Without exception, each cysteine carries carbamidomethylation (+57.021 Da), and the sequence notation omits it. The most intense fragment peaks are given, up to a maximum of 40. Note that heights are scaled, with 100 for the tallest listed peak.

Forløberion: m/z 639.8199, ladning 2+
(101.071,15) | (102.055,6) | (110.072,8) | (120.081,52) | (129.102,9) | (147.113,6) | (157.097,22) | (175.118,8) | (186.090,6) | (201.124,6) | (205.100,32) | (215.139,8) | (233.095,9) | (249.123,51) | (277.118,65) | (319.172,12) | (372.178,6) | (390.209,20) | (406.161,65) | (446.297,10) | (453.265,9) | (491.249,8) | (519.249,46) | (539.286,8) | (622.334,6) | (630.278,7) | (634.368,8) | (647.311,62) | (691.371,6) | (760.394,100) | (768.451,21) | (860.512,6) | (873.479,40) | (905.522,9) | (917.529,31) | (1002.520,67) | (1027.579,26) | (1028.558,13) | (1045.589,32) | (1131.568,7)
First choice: FEEILQEAGSR (0.99)
Elemental formula: C55H87N15O20
Calculated mass: 1277.6252 Da
Bonds covered: 9 of 10
Species: Homo sapiens
Observed mass: 1277.625 Da
Residues whose order the peaks leave open: G9-S10
Fragment assignments: 760.394 [b6] | 1002.520 [y9] | 277.118 [b2] | 406.161 [b3] | 647.311 [y6] | 120.081 [imm F] | 249.123 [a2] | 519.249 [b4] | 873.479 [y8] | 390.209 [y4] | 101.071 [imm Q] | 319.172 [y3] | 491.249 [a4] | 175.118 [y1] | 630.278 [y6-NH3] | 1131.568 [y10] | 372.178 [int. EEI] | 102.055 [imm E]

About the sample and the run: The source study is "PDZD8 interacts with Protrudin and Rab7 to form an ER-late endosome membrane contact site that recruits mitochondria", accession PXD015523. Biological source: Homo sapiens. Experimental condition: strain: HCT116; material: cells; treatment: DSP crosslinking; extract: immunoprecipitation, on-bead tryptic digest. The digestion used trypsin. Instrument | Q Exactive Plus. Fragments with a clear isotope pattern were recalculated as singly charged ions.